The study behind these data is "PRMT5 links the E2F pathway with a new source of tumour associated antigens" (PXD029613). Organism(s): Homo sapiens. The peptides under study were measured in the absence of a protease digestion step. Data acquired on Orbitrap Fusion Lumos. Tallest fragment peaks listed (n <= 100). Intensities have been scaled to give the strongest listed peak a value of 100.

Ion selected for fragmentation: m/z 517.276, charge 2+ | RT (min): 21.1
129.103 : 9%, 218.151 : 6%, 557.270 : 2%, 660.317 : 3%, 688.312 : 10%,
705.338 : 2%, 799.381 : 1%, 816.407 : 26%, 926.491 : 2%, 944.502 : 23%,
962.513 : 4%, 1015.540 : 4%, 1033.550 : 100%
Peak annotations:
- y(2), 218.151
- b(5), 557.270
- a(6), 660.317
- b(6), 688.312
- b(7)-17, 799.381
- b(7), 816.407
- b(8)-18, 926.491
- b(8), 944.502
- p, 1033.550
Candidates:
* RESPSMKKA (near certain, 99%)
Mods: none
Share of listed intensity explained: 90%
Backbone bonds with an ion: 4 of 8
Order not shown by the fragments: R1-S5